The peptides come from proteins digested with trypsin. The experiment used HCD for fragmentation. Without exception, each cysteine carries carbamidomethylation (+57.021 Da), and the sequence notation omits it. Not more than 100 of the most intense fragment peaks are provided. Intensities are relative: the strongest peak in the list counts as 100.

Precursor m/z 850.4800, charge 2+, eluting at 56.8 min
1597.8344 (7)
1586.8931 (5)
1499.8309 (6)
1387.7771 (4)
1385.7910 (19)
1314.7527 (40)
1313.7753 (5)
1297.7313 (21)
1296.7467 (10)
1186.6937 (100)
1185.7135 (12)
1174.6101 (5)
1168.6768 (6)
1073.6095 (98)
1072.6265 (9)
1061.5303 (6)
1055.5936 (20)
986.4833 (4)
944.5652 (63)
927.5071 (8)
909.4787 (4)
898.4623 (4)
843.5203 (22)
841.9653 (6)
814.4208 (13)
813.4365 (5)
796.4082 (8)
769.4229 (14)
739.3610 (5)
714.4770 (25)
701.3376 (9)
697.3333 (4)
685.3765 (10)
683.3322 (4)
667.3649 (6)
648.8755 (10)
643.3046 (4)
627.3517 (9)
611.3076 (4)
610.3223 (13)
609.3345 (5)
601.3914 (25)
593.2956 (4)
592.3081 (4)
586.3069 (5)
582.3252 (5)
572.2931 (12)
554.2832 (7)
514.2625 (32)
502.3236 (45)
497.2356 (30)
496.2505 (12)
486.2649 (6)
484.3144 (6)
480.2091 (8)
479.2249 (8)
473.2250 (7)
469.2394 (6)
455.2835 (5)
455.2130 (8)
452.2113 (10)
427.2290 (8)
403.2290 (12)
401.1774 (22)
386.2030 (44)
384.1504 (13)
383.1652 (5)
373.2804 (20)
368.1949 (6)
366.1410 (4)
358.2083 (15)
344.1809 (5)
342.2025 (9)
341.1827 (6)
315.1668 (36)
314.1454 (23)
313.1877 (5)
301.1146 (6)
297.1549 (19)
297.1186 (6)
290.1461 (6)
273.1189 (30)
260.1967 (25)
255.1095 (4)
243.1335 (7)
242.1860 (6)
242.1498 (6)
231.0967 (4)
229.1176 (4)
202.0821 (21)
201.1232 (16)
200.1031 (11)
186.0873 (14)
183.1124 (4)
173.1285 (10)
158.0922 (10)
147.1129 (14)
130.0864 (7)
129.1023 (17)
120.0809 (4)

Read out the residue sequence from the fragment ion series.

The precursor has m/z 850.4800 and charge 2+, which gives a neutral mass of 1698.945 Da.

The y series goes from the C-terminus, and its starting value is water plus a proton (19.018):
y1 147.1129: +128.0951 = K
y2 260.1967: +113.0838 = L/I
y3 373.2804: +113.0837 = L/I
y4 502.3236: +129.0432 = E
y5 601.3914: +99.0678 = V
y6 714.4770: +113.0856 = L/I
y7 843.5203: +129.0433 = E
y8 944.5652: +101.0449 = T
y9 1073.6095: +129.0443 = tentatively E
y10 1186.6937: +113.0842 = L/I
y11 1314.7527: +128.0590 = Q
y12 1385.7910: +71.0383 = A
y13 1499.8309: +114.0399 = N
Final y -> MH+: 200.12 = maybe L/I + S, or T + V; order not shown

Reading the b ions from the N-terminus, with a proton (1.007) as the start:
b2 201.1232: +200.1159 = maybe L/I + S, or T + V; order not shown
b3 315.1668: +114.0436 = N
b4 386.2030: +71.0362 = A
b5 514.2625: +128.0595 = Q
b6 627.3517: +113.0892 = L/I
b 986.4833: +359.1316 = a gap that this step does not resolve

That gives [200.1159]NAQL[129.0443]TELVELLK; these steps do not settle the rest. Mass does not tell L from I, so L stands for either.

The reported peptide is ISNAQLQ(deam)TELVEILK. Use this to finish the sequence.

- IS: calculated 200.116, observed 200.1159
- Q(deam): calculated 129.043, observed 129.0443
Calculated mass 1698.940 Da; observed 1698.945 Da.

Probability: 0.99
Ions assigned:
y1: 147.1129
y2: 260.1967
y3: 373.2804
y4: 502.3236
y5: 601.3914
y6: 714.4770
y7: 843.5203
y8: 944.5652
y9: 1073.6095
y10: 1186.6937
y11: 1314.7527
y12: 1385.7910
y13: 1499.8309
b2: 201.1232
b3: 315.1668
b4: 386.2030
b5: 514.2625
b6: 627.3517
b9: 986.4833
y1-H2O: 129.1023
y1-NH3: 130.0864
y2-H2O: 242.1860
y4-H2O: 484.3144
y9-H2O: 1055.5936
y10-H2O: 1168.6768
y11-H2O: 1296.7467
y11-NH3: 1297.7313
y11-H2O++: 648.8755
b2-H2O: 183.1124
b3-H2O: 297.1549
b4-H2O: 368.1949
b5-H2O: 496.2505
b5-NH3: 497.2356
b6-H2O: 609.3345
b6-NH3: 610.3223
b7-NH3: 739.3610
a2: 173.1285
a4: 358.2083
a5: 486.2649
p-NH3++: 841.9653
int NA-CO: 158.0922
int NA: 186.0873
int AQ: 200.1031
int SN: 202.0821
int VE: 229.1176
int Q(deam)T: 231.0967
int QL: 242.1498
int LQ(deam): 243.1335
int SNA-H2O: 255.1095
int SNA: 273.1189
int AQL: 313.1877
int NAQ: 314.1454
int ELV: 342.2025
int LQ(deam)T: 344.1809
int SNAQ: 401.1774
int NAQL: 427.2290
int LVEI: 455.2835
int LQ(deam)TE: 473.2250